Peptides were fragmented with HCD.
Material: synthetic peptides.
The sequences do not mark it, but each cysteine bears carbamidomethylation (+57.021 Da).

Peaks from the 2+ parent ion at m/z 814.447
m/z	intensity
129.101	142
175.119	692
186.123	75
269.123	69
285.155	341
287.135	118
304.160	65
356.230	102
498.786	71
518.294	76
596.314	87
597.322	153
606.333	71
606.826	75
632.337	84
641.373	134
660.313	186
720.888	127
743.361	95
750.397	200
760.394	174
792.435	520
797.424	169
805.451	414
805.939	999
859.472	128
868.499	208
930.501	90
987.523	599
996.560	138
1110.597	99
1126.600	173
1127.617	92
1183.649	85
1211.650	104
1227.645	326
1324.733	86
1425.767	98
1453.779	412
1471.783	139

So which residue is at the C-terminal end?
Arginine, R.

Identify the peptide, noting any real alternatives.
LGNVTRGAVQNTIER [almost certain, 99%]

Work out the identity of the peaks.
{"175.119": "y1", "304.160": "y2", "518.294": "y4", "632.337": "y5", "760.394": "y6", "859.472": "y7", "930.501": "y8", "987.523": "y9", "285.155": "b3", "641.373": "b6", "868.499": "b9", "996.560": "b10", "498.786": "b10++", "1110.597": "b11", "1211.650": "b12", "606.333": "b12++", "1324.733": "b13", "1453.779": "b14", "287.135": "y2-NH3", "1126.600": "y10-NH3", "1227.645": "y11-NH3", "720.888": "y13-NH3++", "597.322": "b12-H2O++", "1183.649": "a12", "805.939": "prec-NH3++"}